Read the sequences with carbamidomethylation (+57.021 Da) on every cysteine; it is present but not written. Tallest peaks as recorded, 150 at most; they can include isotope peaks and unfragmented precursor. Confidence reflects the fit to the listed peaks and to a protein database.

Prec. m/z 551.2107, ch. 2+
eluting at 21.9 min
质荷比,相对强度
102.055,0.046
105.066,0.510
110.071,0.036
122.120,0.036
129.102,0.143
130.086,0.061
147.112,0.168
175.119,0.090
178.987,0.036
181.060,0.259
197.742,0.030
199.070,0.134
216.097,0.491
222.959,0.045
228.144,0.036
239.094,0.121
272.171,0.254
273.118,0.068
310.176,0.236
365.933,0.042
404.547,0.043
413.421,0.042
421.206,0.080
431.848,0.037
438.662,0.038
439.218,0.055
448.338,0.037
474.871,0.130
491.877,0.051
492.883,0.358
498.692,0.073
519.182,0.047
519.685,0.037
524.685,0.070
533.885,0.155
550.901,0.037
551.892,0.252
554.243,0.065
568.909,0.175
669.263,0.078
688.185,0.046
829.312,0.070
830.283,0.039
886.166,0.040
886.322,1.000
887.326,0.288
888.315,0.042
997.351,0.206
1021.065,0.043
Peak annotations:
147.112	y1
310.176	y2
439.218	y3
554.243	y4
669.263	y5
886.322	y7
216.097	b2
273.118	b3
129.102	y1-H2O
130.086	y1-NH3
421.206	y3-H2O
997.351	y8-NH3
498.692	y8-H2O^2
199.070	b2-NH3
102.055	Imm-E
887.326	y7+i
Plausible peptides:
1) SQGCN(deam)DEYK 99%
Mods: deamidation on N5 | Theoretical neutral mass: 1100.4081 Da | Error: -1.1 ppm | Share of listed intensity explained: 49% | Bond coverage: 7 of 8 | Protein's organism: Homo sapiens | Measured neutral mass: 1100.407 Da | Order taken from the database: S1-Q2

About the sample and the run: Organism: Homo sapiens. Cleavage enzyme: trypsin. Fragmented using HCD.